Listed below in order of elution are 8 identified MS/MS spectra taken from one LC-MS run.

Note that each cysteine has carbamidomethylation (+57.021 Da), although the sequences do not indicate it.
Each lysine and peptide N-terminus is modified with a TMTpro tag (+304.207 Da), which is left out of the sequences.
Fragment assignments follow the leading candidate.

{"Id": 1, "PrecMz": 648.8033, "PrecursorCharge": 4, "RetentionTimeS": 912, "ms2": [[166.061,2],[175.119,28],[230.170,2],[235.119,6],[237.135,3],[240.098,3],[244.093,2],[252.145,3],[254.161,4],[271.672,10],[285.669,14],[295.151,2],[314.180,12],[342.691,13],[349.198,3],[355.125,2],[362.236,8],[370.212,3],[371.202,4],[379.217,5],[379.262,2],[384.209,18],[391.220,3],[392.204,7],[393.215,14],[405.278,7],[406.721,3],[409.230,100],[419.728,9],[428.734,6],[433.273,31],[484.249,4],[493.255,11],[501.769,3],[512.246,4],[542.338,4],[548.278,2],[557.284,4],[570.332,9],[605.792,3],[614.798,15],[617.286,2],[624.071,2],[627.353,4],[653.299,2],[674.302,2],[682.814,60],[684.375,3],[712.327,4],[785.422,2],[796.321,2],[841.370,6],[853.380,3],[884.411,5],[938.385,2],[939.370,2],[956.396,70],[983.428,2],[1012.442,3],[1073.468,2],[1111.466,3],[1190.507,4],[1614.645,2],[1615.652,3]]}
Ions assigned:
* 175.12 = y(1)
* 235.12 = int. PH
* 244.09 = int. QD
* 254.16 = int. PR
* 285.67 = b(3)^2+
* 295.15 = y(2)-NH3
* 314.18 = b(4)^2+
* 342.69 = b(5)^2+
* 362.24 = b(1)
* 384.21 = b(6)-H2O^2+
* 391.22 = y(3)-H2O
* 392.20 = y(3)-NH3
* 393.22 = b(6)^2+
* 405.28 = a(2)
* 409.23 = y(3)
* 419.73 = b(7)-H2O^2+
* 428.73 = b(7)^2+
* 433.27 = b(2)
* 484.25 = b(8)-H2O^2+
* 493.26 = b(8)^2+
* 512.25 = int. PREE
* 542.34 = a(3)
* 548.28 = b(9)-H2O^2+
* 557.28 = b(9)^2+
* 570.33 = b(3)
* 605.79 = b(10)-H2O^2+
* 614.80 = b(10)^2+
* 627.35 = b(4)
* 653.30 = y(5)
* 674.30 = y(11)-NH3^2+
* 682.81 = y(11)^2+
* 684.38 = b(5)
* 712.33 = int. PREEAE
* 785.42 = b(6)
* 853.38 = y(7)
* 983.43 = y(17)^2+
* 1111.47 = y(9)
Candidate: GAHGGTAEQDPREEAEEDPHR [confident]
Calculated monoisotopic mass: 2591.1921 Da
Precursor error: -3.1 ppm
Measured neutral mass: 2591.184 Da

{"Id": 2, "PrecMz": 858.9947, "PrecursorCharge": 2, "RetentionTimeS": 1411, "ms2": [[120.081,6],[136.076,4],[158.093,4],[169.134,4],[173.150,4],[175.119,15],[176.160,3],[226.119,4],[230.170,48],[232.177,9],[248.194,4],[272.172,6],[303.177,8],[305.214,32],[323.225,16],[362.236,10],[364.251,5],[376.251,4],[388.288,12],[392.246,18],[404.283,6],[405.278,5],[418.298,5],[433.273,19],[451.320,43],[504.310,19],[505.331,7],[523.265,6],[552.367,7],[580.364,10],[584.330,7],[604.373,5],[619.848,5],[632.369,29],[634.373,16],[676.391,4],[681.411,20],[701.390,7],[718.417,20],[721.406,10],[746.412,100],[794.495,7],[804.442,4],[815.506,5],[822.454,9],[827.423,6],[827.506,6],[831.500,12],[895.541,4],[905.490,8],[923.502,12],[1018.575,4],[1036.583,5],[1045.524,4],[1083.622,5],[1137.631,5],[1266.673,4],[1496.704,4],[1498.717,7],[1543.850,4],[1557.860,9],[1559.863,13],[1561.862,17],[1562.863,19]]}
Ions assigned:
* 305.21 = intact tag
* 364.25 = a(1)
* 392.25 = b(1)
* 451.32 = y(1)
* 505.33 = b(2)
* 580.36 = y(2)
* 634.37 = b(3)
* 681.41 = y(3)
* 721.41 = b(4)
* 794.50 = y(4)
* 804.44 = b(5)-H2O
* 822.45 = b(5)
* 895.54 = y(5)
* 905.49 = b(6)-H2O
* 923.50 = b(6)
* 1018.58 = b(7)-H2O
* 1036.58 = b(7)
* 1083.62 = y(7)
* 1137.63 = b(8)
* 1266.67 = b(9)
Candidate: SLESTTLTEK [confident]
Calculated monoisotopic mass: 1715.9802 Da
Precursor error: -3.1 ppm
Measured neutral mass: 1715.975 Da

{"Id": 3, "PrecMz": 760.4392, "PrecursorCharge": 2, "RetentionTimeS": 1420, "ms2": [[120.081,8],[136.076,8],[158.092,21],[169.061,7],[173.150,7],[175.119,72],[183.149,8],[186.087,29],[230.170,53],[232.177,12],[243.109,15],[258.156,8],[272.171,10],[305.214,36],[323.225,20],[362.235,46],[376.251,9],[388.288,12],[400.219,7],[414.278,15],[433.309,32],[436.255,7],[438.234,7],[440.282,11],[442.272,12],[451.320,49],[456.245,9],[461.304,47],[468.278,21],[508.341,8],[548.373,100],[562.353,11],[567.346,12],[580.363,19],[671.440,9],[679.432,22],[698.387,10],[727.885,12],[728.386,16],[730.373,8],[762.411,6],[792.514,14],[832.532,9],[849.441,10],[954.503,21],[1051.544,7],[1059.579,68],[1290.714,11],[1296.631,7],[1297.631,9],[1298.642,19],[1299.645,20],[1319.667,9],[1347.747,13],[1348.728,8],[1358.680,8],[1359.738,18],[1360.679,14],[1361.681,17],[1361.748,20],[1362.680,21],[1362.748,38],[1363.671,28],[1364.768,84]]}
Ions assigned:
* 158.09 = y(1)-NH3
* 175.12 = y(1)
* 305.21 = intact tag
* 362.24 = b(1)
* 433.31 = a(2)
* 456.25 = int. PISSA
* 461.30 = b(2)
* 671.44 = b(4)
* 762.41 = y(7)
* 849.44 = y(8)
* 1059.58 = y(10)
Candidate: GVPISSALTQSR [fairly confident]
Calculated monoisotopic mass: 1518.8690 Da
Precursor error: -3.4 ppm
Measured neutral mass: 1518.864 Da

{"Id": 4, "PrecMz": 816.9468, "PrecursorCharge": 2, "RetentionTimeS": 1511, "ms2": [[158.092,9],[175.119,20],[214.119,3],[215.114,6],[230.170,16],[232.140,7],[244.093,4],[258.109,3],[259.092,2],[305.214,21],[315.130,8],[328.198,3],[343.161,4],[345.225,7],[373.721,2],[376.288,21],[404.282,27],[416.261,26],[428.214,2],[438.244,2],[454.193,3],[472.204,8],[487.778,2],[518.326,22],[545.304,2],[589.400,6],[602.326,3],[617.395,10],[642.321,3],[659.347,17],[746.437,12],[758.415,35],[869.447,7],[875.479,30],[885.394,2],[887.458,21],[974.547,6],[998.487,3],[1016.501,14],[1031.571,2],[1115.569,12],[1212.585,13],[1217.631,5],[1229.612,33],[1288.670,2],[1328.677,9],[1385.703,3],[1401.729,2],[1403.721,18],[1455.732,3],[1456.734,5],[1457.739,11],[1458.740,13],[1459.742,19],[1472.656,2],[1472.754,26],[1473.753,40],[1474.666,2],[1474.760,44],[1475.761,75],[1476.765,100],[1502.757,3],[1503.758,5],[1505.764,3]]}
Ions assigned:
* 158.09 = y(1)-NH3
* 175.12 = y(1)
* 214.12 = int. NV
* 215.11 = y(2)-NH3
* 232.14 = y(2)
* 244.09 = int. GGE
* 258.11 = int. GEA
* 259.09 = int. EE
* 305.21 = intact tag
* 315.13 = int. GGEA
* 328.20 = y(3)-NH3
* 343.16 = int. NVE
* 345.23 = y(3)
* 376.29 = a(1)
* 404.28 = b(1)
* 416.26 = y(4)
* 472.20 = int. NVEE
* 518.33 = b(2)
* 545.30 = y(5)
* 589.40 = a(3)
* 602.33 = y(6)
* 617.40 = b(3)
* 642.32 = y(7)-NH3
* 659.35 = y(7)
* 746.44 = b(4)
* 758.42 = y(8)
* 869.45 = y(9)-H2O
* 875.48 = b(5)
* 887.46 = y(9)
* 974.55 = b(6)
* 998.49 = y(10)-H2O
* 1016.50 = y(10)
* 1031.57 = b(7)
* 1115.57 = y(11)
* 1212.59 = y(12)-NH3
* 1217.63 = b(9)
* 1229.61 = y(12)
* 1288.67 = b(10)
Candidate: VNVEEVGGEALGR [confident]
Calculated monoisotopic mass: 1631.8803 Da
Precursor error: -0.8 ppm
Measured neutral mass: 1631.879 Da

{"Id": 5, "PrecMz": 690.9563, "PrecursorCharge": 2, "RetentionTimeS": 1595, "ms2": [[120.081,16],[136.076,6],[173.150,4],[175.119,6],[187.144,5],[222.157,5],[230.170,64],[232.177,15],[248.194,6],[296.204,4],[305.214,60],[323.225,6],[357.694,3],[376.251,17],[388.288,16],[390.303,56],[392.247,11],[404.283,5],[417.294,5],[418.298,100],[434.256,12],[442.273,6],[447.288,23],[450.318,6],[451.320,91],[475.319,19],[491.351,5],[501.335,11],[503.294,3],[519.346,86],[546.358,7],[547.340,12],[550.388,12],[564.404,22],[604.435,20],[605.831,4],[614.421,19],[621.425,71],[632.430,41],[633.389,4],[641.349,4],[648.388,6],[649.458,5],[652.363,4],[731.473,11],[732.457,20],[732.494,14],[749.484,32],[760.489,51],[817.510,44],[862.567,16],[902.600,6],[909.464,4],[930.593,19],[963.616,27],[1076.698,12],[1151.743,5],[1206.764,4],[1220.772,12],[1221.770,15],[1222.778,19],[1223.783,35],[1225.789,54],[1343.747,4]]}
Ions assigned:
* 305.21 = intact tag
* 390.30 = a(1)
* 418.30 = b(1)
* 451.32 = y(1)
* 491.35 = a(2)
* 501.34 = b(2)-H2O
* 519.35 = b(2)
* 564.40 = y(2)
* 604.44 = a(3)
* 614.42 = b(3)-H2O
* 621.43 = y(3)
* 632.43 = b(3)
* 731.47 = y(4)-H2O
* 732.46 = y(4)-NH3
* 732.49 = a(4)
* 749.48 = y(4)
* 760.49 = b(4)
* 817.51 = b(5)
* 862.57 = y(5)
* 902.60 = a(6)
* 930.59 = b(6)
* 963.62 = y(6)
Candidate: LTIQGLK [confident]
Calculated monoisotopic mass: 1379.8997 Da
Precursor error: -1.2 ppm
Measured neutral mass: 1379.898 Da

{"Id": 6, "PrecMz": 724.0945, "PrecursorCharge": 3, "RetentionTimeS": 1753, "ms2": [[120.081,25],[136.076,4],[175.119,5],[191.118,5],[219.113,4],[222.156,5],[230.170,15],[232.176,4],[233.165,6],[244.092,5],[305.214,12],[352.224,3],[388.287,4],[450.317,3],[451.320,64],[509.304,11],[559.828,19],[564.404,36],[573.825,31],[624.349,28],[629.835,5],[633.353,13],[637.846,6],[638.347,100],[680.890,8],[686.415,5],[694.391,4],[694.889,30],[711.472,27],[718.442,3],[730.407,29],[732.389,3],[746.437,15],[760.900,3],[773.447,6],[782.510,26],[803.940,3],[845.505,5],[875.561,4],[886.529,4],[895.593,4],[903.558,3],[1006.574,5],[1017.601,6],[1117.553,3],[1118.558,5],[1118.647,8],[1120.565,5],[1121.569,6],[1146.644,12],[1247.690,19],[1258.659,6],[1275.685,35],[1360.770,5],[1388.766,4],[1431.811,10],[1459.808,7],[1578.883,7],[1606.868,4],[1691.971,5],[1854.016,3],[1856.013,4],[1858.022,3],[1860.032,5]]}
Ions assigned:
* 120.08 = immonium F
* 191.12 = int. AF-CO
* 219.11 = int. AF
* 244.09 = int. NE
* 305.21 = intact tag
* 352.22 = b(3)^2+
* 451.32 = y(1)
* 509.30 = b(6)^2+
* 564.40 = y(2)
* 573.83 = b(7)^2+
* 629.84 = b(8)-NH3^2+
* 638.35 = b(8)^2+
* 686.42 = b(3)-NH3
* 694.89 = b(9)^2+
* 711.47 = y(3)
* 730.41 = b(10)^2+
* 773.45 = b(4)-NH3
* 782.51 = y(4)
* 803.94 = b(11)^2+
* 875.56 = a(5)
* 886.53 = b(5)-NH3
* 895.59 = y(5)
* 903.56 = b(5)
* 1017.60 = b(6)
* 1118.65 = a(7)
* 1146.64 = b(7)
* 1247.69 = a(8)
* 1258.66 = b(8)-NH3
* 1275.69 = b(8)
* 1360.77 = a(9)
* 1388.77 = b(9)
* 1431.81 = a(10)
* 1459.81 = b(10)
* 1578.88 = y(11)-H2O
* 1606.87 = b(11)
Candidate: RIESLNEEIAFLK [confident]
Calculated monoisotopic mass: 2169.2654 Da
Precursor error: -1.7 ppm
Measured neutral mass: 2169.262 Da

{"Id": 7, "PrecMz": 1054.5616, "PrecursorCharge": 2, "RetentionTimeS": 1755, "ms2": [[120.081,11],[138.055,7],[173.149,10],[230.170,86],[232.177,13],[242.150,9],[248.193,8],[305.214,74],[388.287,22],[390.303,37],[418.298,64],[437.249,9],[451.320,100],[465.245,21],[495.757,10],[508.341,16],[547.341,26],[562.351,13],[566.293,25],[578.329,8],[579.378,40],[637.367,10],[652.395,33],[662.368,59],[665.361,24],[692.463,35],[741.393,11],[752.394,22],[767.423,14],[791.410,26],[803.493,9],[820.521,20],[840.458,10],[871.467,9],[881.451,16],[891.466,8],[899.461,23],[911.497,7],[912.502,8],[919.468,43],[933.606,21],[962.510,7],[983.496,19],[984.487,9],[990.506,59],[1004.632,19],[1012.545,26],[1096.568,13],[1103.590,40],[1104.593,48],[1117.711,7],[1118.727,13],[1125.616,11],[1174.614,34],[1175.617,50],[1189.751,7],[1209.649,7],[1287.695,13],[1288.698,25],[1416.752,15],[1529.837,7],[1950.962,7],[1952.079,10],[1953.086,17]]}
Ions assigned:
* 120.08 = immonium F
* 305.21 = intact tag
* 437.25 = a(1)
* 451.32 = y(1)
* 465.25 = b(1)
* 508.34 = y(2)
* 566.29 = b(2)
* 637.37 = a(3)
* 652.40 = y(4)
* 665.36 = b(3)
* 752.39 = b(4)
* 767.42 = y(5)
* 871.47 = a(5)
* 881.45 = b(5)-H2O
* 899.46 = b(5)
* 983.50 = y(7)
* 1012.55 = b(6)
Candidate: CTVSFLLSEDGSGK [confident]
Calculated monoisotopic mass: 2107.1117 Da
Precursor error: -1.4 ppm
Measured neutral mass: 2107.109 Da

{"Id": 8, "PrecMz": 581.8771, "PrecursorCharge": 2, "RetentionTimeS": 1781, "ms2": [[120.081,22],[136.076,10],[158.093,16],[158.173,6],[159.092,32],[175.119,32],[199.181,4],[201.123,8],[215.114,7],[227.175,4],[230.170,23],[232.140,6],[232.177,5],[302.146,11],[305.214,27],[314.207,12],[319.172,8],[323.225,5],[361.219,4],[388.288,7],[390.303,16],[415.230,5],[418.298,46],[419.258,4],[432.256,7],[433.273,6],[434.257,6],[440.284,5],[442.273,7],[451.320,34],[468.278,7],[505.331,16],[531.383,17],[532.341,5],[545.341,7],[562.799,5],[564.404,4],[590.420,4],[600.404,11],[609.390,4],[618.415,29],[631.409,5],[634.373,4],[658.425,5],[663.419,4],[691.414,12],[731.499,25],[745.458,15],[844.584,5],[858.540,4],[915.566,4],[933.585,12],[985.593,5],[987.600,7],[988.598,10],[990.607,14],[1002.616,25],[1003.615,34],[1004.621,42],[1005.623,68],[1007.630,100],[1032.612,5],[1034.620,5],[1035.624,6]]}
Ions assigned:
* 158.09 = y(1)-NH3
* 175.12 = y(1)
* 215.11 = y(2)-NH3
* 232.14 = y(2)
* 302.15 = y(3)-NH3
* 305.21 = intact tag
* 314.21 = int. SLL
* 319.17 = y(3)
* 390.30 = a(1)
* 415.23 = y(4)-NH3
* 418.30 = b(1)
* 432.26 = y(4)
* 505.33 = b(2)
* 545.34 = y(5)
* 590.42 = a(3)
* 600.40 = b(3)-H2O
* 618.42 = b(3)
* 658.43 = y(6)
* 731.50 = b(4)
* 745.46 = y(7)
* 844.58 = b(5)
Candidate: LSLLLSGR [confident]
Calculated monoisotopic mass: 1161.7406 Da
Precursor error: -0.8 ppm
Measured neutral mass: 1161.740 Da

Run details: This one is from Mus musculus. The sample: strain: C57BL/6J; material: embryonic heart ventricle; time: embryonic day 15.5; multiplexed genotypes: wild type and homozygous Actn2 p.Met228Thr (6 each). Digestion protease: trypsin. Data acquired on Q Exactive HF.